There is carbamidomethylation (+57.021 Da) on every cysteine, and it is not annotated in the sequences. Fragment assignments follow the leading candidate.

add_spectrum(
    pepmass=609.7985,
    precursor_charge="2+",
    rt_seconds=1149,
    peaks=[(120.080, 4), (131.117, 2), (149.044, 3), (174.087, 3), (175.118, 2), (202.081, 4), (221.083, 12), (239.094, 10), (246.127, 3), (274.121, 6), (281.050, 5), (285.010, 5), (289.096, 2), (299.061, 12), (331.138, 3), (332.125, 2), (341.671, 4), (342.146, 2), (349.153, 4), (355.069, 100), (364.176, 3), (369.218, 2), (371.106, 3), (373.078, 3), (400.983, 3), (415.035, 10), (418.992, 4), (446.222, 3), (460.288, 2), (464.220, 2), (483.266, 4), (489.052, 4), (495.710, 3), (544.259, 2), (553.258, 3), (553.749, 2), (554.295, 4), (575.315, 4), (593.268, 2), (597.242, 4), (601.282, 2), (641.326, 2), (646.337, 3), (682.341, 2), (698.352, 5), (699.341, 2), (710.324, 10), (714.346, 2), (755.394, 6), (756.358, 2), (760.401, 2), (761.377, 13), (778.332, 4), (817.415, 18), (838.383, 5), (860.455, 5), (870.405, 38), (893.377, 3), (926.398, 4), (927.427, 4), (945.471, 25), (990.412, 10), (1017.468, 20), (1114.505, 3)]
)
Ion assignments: y_1 at 175.12, a_2 at 246.13, b_2 at 274.12, y_4 at 460.29, y_10-H2O(2+) at 544.26, y_10(2+) at 553.26, y_5 at 575.32, prec-NH3(2+) at 601.28, y_7 at 760.40, y_8 at 817.42, y_9 at 945.47
Ranked matches: {"LCQGNADATIR": "confident"}
Elemental formula: C48H83N17O18S
Precursor error: +0.1 ppm
Backbone bonds with an ion: 7 of 10
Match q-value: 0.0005
Protein: Apoptosis inhibitor 5 homolog (cass, Q9V431)
Location: 89-99
Residues the ladder does not order: N5-A6, A8-I10

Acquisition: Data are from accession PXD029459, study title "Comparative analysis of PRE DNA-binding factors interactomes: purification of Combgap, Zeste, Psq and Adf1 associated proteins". Species: Drosophila melanogaster. Conditions of this sample: strain: S2 cells; material: nuclear extract; extract: immunoprecipitation eluate. The proteins underwent trypsin digestion. MS/MS acquired on Orbitrap Fusion Lumos.